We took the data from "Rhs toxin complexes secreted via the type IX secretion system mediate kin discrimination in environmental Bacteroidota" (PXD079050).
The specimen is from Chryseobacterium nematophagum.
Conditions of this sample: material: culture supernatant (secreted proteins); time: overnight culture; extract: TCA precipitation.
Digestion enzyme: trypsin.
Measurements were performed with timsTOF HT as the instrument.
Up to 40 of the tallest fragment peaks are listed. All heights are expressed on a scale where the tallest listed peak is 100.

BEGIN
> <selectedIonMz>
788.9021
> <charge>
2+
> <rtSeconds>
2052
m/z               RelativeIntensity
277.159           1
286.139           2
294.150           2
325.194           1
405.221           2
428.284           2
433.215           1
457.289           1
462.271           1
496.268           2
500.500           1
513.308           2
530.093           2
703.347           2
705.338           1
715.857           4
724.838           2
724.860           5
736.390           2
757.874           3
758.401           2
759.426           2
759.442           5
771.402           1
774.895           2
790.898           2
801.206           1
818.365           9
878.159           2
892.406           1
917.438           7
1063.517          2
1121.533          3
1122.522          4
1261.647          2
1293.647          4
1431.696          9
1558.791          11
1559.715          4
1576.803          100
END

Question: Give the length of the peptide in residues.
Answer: 14 residues.

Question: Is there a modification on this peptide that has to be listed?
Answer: Yes, record carbamidomethylation on C10.

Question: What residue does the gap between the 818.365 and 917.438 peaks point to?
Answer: The spacing comes out at 99.073. That corresponds to valine (V), residue mass 99.068.

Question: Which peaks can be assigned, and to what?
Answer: prec at 1576.803, y13-NH3 at 1431.696, y7 at 818.365, y8 at 917.438, b7 at 759.442, y13 2+ at 724.860, b13 2+ at 715.857, b12 at 1293.647, y10 at 1121.533, b5 at 513.308, b10 at 1063.517, b3-H2O at 325.194

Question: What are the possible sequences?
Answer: KVDLGFVGSC(+57.02)MVHK
How sure: 0.99

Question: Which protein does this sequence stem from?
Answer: Bifunctional aconitate hydratase 2/2-methylisocitrate dehydratase (D1632_00965, A0A3M7LES2), residues 747 to 760; it is shared, with other genes numbering 1.

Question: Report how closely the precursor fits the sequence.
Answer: Expected m/z 788.9024; deviation -0.3 ppm.

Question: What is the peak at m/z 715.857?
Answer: m/z 715.857 represents b13 2+, namely the first 13 residues (KVDLGFVGSCMVH), charge 2+.

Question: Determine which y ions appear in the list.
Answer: y7, y8, y10 and y13.